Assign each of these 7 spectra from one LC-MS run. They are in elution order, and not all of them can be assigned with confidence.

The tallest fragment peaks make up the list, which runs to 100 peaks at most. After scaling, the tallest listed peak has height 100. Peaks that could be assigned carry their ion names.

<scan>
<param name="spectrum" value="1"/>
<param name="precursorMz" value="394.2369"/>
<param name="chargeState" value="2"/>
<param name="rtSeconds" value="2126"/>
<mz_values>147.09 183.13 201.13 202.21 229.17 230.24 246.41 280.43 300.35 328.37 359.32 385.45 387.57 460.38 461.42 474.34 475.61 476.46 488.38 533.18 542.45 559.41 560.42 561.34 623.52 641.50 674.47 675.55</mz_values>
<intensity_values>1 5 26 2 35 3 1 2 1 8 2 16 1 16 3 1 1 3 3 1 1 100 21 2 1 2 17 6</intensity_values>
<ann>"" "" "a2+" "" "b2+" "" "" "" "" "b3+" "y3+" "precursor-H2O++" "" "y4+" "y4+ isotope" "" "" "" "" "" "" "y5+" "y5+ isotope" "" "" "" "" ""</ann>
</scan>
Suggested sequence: N[+0.9840]LVTLAR
ID confidence: 0.85
Competing matches: something unlisted [0.15]
Precursor error: -0.9 ppm; Taxon: Mus musculus

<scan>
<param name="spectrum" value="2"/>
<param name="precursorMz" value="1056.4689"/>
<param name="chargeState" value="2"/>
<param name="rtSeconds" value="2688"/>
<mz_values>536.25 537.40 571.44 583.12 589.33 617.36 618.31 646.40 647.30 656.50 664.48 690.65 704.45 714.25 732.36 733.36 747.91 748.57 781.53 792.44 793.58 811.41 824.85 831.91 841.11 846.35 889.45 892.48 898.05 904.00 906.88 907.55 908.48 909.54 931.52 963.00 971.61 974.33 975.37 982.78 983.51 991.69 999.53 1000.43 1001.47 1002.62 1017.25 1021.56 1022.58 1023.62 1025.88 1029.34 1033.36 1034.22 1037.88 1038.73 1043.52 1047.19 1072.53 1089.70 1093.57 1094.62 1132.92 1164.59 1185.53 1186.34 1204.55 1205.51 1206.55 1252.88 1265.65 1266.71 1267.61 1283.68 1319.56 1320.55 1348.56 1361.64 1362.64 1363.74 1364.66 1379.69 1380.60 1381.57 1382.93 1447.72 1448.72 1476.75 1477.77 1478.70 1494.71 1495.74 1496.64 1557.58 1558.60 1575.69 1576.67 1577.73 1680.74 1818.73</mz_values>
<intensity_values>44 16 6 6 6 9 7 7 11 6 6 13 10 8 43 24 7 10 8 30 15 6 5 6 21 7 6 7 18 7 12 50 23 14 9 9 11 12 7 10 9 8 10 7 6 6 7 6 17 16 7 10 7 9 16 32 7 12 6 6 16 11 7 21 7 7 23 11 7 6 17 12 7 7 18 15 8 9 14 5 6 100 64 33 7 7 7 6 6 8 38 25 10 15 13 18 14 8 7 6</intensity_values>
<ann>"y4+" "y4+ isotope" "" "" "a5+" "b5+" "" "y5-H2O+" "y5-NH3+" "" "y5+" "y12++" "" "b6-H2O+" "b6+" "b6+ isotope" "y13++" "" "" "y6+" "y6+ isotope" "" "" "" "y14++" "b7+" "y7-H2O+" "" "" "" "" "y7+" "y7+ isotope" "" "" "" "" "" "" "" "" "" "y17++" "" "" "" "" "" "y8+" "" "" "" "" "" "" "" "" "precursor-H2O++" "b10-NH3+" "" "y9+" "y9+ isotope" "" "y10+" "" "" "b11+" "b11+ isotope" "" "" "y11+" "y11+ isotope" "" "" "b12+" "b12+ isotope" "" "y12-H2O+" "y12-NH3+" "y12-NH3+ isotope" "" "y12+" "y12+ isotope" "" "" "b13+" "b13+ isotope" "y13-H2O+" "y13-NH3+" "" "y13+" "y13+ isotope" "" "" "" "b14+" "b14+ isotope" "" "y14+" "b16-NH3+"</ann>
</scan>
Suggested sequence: LGEMWN[+0.9840]NTAADDKQPYEK selected as M+1
ID confidence: 0.85
Competing matches: something unlisted [0.15]
Taxon: Mus musculus

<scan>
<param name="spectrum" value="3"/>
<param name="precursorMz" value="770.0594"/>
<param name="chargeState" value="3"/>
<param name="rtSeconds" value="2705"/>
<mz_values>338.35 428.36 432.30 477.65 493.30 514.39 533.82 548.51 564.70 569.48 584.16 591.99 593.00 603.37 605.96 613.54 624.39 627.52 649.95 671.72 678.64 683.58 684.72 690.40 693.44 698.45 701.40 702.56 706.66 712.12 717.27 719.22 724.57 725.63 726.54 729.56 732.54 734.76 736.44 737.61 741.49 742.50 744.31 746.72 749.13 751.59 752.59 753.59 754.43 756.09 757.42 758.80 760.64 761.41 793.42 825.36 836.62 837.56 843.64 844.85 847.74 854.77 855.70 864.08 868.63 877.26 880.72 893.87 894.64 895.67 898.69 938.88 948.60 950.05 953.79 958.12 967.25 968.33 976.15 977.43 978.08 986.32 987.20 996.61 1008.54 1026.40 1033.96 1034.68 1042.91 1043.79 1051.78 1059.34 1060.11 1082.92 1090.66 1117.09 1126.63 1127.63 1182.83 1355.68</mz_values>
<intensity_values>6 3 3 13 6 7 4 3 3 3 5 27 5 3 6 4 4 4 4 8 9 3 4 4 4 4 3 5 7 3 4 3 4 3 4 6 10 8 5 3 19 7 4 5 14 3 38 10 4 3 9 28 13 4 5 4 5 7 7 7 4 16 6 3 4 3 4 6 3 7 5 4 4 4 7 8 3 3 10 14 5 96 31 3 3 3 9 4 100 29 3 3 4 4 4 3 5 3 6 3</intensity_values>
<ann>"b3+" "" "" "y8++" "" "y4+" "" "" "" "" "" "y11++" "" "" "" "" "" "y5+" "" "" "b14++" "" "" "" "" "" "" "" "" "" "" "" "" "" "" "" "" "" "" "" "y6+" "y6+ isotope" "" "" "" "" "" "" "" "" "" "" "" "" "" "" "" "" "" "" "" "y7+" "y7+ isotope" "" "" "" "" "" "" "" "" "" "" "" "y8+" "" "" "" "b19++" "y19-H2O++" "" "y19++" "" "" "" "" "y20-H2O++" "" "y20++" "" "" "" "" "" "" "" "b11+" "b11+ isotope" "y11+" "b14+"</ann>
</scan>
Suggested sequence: SHLGQNSSSLN[+0.9840]GGDVINLRPNK
ID confidence: 0.95
Precursor error: -0.2 ppm; Taxon: Mus musculus

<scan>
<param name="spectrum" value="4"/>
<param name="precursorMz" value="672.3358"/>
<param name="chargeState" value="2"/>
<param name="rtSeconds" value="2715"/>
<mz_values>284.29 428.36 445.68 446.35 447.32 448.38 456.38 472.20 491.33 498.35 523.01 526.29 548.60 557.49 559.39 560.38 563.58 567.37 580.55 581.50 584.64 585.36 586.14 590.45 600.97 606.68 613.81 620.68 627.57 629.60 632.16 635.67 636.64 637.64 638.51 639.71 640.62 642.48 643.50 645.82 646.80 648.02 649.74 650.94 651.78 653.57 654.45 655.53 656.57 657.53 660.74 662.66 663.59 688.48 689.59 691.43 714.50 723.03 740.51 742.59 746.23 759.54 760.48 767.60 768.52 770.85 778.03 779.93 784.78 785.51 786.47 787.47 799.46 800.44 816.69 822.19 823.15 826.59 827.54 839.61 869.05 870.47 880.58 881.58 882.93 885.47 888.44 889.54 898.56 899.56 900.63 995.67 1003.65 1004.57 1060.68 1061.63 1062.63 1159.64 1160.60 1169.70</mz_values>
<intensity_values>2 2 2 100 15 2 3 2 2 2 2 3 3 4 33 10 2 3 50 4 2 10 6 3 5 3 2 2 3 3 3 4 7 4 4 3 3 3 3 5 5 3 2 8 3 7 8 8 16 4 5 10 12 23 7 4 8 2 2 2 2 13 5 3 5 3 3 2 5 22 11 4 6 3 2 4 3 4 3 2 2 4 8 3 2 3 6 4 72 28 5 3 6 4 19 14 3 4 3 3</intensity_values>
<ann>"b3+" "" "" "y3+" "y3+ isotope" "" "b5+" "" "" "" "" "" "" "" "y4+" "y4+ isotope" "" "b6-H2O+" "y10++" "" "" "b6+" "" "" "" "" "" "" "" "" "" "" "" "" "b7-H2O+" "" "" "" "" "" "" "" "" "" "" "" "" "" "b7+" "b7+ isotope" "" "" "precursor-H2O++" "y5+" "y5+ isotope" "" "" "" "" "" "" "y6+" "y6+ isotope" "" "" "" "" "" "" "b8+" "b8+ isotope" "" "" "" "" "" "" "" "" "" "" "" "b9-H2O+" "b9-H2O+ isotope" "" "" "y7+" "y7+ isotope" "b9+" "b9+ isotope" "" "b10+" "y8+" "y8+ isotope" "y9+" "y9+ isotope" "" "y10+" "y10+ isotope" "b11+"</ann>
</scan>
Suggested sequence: ALVGDEAELPC[+71.0371]R
ID confidence: 0.90
Precursor error: +1.4 ppm; Taxon: Mus musculus

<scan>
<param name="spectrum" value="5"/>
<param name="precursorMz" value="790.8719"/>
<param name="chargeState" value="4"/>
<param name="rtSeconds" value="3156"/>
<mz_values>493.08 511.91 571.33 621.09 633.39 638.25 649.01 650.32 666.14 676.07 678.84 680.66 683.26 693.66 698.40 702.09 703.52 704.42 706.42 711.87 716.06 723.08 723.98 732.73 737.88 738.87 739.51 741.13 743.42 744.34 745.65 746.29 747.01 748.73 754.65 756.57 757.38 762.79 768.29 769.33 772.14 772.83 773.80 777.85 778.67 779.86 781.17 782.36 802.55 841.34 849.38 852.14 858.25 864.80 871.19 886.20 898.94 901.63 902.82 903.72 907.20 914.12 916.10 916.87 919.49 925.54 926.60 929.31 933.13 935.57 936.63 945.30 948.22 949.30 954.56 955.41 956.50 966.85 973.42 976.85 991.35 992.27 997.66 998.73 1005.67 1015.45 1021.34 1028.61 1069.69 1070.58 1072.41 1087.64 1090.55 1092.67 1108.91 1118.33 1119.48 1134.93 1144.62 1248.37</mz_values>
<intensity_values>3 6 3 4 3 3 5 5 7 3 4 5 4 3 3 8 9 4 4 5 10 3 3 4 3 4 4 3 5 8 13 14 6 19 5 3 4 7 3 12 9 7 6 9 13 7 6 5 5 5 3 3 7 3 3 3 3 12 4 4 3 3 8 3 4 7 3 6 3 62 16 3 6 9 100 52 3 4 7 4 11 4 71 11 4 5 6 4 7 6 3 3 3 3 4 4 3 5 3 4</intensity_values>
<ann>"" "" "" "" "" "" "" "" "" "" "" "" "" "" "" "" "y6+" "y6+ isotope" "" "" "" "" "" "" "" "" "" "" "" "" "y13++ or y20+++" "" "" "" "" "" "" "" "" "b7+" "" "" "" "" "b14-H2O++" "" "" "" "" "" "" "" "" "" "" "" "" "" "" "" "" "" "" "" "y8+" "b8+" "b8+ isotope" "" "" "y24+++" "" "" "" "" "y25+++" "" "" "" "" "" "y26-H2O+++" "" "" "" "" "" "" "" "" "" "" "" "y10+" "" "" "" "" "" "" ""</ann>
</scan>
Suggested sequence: GLEGPWERPPPLDEPQRDGNSEDQVEGR selected as M+1
ID confidence: 0.50
Competing matches: GLEGPWERPPPLDEPQRDGN[+0.9840]SEDQVEGR [0.15]; GLEGPWERPPPLDEPQ[+0.9840]RDGNSEDQVEGR [0.15]; GLEGPWERPPPLDEPQR[+0.9840]DGNSEDQVEGR [0.10]; something unlisted [0.10]
Taxon: Mus musculus

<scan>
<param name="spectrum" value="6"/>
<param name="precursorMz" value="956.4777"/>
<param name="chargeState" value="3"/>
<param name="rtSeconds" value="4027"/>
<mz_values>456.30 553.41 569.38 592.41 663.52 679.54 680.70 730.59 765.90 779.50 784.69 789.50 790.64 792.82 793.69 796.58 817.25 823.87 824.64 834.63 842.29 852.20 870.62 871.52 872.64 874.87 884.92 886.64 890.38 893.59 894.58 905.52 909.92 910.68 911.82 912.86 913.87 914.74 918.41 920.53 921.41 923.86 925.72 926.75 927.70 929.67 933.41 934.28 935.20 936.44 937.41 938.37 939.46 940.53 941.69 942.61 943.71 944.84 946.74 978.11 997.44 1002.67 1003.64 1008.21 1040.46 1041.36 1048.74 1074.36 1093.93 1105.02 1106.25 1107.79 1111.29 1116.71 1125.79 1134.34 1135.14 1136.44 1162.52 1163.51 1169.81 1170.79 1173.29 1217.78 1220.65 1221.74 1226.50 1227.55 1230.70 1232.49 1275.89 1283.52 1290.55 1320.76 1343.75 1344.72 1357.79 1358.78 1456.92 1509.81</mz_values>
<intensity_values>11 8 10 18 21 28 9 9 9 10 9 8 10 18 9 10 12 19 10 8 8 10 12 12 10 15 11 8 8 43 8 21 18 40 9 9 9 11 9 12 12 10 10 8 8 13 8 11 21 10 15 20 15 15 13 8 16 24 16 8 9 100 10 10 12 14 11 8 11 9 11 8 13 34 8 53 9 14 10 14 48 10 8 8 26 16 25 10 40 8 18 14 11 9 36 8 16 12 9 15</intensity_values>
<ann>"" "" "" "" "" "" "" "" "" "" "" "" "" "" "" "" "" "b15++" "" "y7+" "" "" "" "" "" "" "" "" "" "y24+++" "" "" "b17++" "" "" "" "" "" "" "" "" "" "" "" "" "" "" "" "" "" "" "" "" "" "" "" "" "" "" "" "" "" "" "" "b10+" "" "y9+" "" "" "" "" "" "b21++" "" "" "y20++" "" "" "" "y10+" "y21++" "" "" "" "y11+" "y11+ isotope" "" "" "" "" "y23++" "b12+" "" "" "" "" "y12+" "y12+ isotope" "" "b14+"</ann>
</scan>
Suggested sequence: MGQVLAGMHDQDLIHGDLTTSNMLLR selected as M+1
ID confidence: 0.98

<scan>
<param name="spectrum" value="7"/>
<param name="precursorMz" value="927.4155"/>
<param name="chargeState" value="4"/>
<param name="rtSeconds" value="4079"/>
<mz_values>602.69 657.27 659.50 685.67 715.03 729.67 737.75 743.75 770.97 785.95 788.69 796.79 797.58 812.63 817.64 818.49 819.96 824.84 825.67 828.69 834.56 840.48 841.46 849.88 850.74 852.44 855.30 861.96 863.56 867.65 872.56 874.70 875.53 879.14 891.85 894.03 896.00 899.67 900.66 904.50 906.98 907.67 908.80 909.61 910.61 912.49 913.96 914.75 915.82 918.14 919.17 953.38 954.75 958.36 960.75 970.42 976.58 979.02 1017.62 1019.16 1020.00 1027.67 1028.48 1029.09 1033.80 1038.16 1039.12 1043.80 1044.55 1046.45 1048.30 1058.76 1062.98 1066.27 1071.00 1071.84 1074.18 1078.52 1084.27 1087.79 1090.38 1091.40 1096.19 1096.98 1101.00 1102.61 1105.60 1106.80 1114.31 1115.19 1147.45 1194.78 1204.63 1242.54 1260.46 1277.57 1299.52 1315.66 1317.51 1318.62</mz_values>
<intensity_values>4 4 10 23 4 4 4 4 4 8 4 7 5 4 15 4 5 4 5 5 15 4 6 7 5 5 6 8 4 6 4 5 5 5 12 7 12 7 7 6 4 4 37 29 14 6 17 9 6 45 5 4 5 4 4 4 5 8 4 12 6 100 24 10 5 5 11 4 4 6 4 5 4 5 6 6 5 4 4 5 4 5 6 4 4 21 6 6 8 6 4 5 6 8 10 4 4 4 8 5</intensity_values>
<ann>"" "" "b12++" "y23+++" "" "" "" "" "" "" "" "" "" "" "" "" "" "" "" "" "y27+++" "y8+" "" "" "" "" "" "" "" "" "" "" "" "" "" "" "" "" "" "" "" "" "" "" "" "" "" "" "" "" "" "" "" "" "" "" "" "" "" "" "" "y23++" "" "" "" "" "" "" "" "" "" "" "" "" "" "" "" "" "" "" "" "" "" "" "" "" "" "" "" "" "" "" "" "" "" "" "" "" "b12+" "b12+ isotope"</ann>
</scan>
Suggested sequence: ETAVMDDLTEVLC[+57.0215]SSPGNSGATGDGANSGASGAQNHVK selected as M+2
ID confidence: 0.75
Competing matches: ETAVMDDLTEVLC[+57.0215]SSPGN[+0.9840]SGATGDGANSGASGAQNHVK selected as M+1 [0.05]; ETAVMDDLTEVLC[+57.0215]SSPGNSGATGDGANSGASGAQN[+0.9840]HVK selected as M+1 [0.05]; something unlisted [0.15]
The extra dalton could be deamidation or an isotope peak.
Taxon: Mus musculus

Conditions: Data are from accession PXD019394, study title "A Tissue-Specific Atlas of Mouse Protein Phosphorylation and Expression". In terms of species, the sample is from Mus musculus. Part of a tissue atlas of mouse protein expression and phosphorylation across nine tissues. These runs hold brain protein expression profiled by GeLC-MS, with 12 gel slices, and testis phosphoproteome profiled by SCX fractionation and IMAC enrichment, with 12 fractions each injected twice. The sample: run type: fraction series; material: brain; extract: whole proteome, in-gel tryptic digest; fraction: 10. Protein digestion was performed with trypsin. Fragment spectra were generated by CID and measured on LTQ Orbitrap. Fragment m/z values are accurate only to about 0.5.